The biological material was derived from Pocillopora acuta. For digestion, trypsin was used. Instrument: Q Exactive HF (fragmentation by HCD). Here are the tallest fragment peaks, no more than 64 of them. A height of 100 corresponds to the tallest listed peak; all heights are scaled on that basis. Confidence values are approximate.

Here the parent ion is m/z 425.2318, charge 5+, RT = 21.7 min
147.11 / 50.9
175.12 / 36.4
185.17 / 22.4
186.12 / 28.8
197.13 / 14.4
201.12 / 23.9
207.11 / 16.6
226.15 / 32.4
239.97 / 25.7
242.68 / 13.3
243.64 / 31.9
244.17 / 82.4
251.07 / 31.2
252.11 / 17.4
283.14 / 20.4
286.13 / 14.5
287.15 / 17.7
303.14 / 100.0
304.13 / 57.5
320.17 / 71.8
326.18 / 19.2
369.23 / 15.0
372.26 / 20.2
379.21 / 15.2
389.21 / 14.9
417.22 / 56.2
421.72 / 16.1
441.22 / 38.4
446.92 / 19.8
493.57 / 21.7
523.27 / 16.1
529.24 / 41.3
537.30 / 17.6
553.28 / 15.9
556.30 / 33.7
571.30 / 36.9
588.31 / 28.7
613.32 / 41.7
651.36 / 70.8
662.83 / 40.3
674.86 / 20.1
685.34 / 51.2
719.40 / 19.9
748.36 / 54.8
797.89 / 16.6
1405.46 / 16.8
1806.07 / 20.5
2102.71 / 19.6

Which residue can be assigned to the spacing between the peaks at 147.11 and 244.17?
For a gap of 97.06, the match is proline (P), with residue mass 97.05.

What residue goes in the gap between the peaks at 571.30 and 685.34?
Subtraction gives 114.04, which matches the residue mass of asparagine (N) (114.04).

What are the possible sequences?
YRPPGNVINHFQNNVKPK - secure

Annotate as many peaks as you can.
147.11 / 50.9 y1
175.12 / 36.4 none
185.17 / 22.4 none
186.12 / 28.8 none
197.13 / 14.4 none
201.12 / 23.9 none
207.11 / 16.6 none
226.15 / 32.4 y2-H2O
239.97 / 25.7 none
242.68 / 13.3 none
243.64 / 31.9 none
244.17 / 82.4 y2
251.07 / 31.2 none
252.11 / 17.4 none
283.14 / 20.4 none
286.13 / 14.5 none
287.15 / 17.7 none
303.14 / 100.0 b2-NH3
304.13 / 57.5 none
320.17 / 71.8 b2
326.18 / 19.2 none
369.23 / 15.0 none
372.26 / 20.2 y3
379.21 / 15.2 none
389.21 / 14.9 none
417.22 / 56.2 b3
421.72 / 16.1 none
441.22 / 38.4 none
446.92 / 19.8 y11^3+
493.57 / 21.7 none
523.27 / 16.1 none
529.24 / 41.3 none
537.30 / 17.6 none
553.28 / 15.9 b5-H2O
556.30 / 33.7 y9^2+
571.30 / 36.9 b5
588.31 / 28.7 none
613.32 / 41.7 y10^2+
651.36 / 70.8 none
662.83 / 40.3 none
674.86 / 20.1 none
685.34 / 51.2 b6
719.40 / 19.9 y12^2+
748.36 / 54.8 none
797.89 / 16.6 none
1405.46 / 16.8 none
1806.07 / 20.5 none
2102.71 / 19.6 none

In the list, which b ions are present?
b2, b3, b5 and b6.

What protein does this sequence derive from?
SCP domain-containing protein (pdam_00006753, A0A3M6UW74, Pocillopora damicornis), residues 546 to 563 (not unique: other genes encoding it, 1).